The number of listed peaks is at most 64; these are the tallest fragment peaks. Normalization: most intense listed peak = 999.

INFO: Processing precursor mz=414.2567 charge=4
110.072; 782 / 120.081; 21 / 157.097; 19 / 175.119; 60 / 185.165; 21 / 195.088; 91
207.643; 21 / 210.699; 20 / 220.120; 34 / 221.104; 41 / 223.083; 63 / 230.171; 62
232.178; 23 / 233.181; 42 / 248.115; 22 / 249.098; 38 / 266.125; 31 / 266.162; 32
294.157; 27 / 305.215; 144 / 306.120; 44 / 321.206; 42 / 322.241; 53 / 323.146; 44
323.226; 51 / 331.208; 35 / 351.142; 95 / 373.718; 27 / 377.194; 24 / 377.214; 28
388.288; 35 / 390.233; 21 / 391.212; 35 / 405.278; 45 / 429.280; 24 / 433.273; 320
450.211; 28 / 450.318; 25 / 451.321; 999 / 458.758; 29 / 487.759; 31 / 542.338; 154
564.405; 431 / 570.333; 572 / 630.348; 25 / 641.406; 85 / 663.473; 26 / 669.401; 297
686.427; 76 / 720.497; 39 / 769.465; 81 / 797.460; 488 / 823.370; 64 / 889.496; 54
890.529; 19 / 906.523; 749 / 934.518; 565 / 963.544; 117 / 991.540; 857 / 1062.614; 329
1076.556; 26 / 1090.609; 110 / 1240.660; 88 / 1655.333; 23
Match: [TMTpro]-QHVQHGVIK[TMTpro] 99%
Modified residues: a TMTpro tag on the N-terminus and a TMTpro tag on K9; Elemental formula: C62[13C]14H126N18[15N]4O18; Theoretical neutral mass: 1652.9972 Da; Precursor mass error: +0.3 ppm; Explained intensity: 84%; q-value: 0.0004; From protein: Activating signal cointegrator 1 complex subunit 3 (ASCC3, A0A9F2NPC0); Position in protein: 528-536; Taxon: Python bivittatus; Observed mass: 1652.998 Da; Order not fixed by the main ion series: none
What each peak is:
451.321 → y1
991.540 → b6
110.072 → Imm-H
906.523 → a5
570.333 → b2
934.518 → b5
797.460 → b4
564.405 → y2
1062.614 → a7
433.273 → b1
669.401 → b3
542.338 → a2
305.215 → intact tag
963.544 → a6
1090.609 → b7
195.088 → HG internal
641.406 → a3
769.465 → a4
405.278 → a1
323.146 → QHG internal
720.497 → y4
487.759 → b6-NH3++
266.125 → QH internal
458.758 → b5-H2O++
294.157 → HGV internal
663.473 → y3
429.280 → y5++
390.233 → b4-H2O++
157.097 → GV internal

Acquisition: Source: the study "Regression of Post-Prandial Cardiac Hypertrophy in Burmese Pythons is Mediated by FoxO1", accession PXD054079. Taxonomy: Python bivittatus. Experimental condition: material: heart ventricle tissue; mixed: pooled feeding timepoints (TMT multiplex). The sample was digested using trypsin. Instrument for these spectra: Q Exactive HF-X. Multiply charged fragments may be listed at their singly charged m/z, since the data were charge-deconvoluted.